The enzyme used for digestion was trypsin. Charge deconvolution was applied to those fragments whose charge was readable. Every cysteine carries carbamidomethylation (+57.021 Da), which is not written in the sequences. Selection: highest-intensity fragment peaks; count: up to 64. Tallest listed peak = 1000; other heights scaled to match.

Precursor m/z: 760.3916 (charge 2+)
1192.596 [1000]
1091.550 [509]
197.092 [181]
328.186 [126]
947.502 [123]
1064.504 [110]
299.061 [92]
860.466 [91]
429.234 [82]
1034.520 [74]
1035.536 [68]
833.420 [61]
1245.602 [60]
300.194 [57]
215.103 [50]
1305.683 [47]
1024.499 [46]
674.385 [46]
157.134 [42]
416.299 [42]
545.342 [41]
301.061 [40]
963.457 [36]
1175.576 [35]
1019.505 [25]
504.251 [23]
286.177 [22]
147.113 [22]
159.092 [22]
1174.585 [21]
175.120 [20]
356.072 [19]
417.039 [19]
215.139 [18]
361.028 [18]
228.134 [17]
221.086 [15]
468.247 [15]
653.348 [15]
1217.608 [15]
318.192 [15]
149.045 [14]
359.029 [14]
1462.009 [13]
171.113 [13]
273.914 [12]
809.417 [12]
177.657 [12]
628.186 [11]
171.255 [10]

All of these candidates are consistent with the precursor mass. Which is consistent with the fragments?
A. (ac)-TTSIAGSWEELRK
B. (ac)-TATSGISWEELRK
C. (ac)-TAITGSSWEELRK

(ac)-TAITGSSWEELRK, labeled C. Ion matches (b and y): 6 for A, 9 for B and 14 for C.

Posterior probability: 99%
Assigned peaks:
1192.596: y10
1091.550: y9
197.092: b2-H2O
328.186: b3
947.502: y7
860.466: y6
429.234: b4
1034.520: y8
300.194: a3
215.103: b2
1305.683: y11
674.385: y5
416.299: y3
545.342: y4
1175.576: y10-NH3
286.177: int(AIT)
147.113: y1
159.092: immonium W
1174.585: y10-H2O
215.139: int(IT)
468.247: b5-H2O
653.348: y11++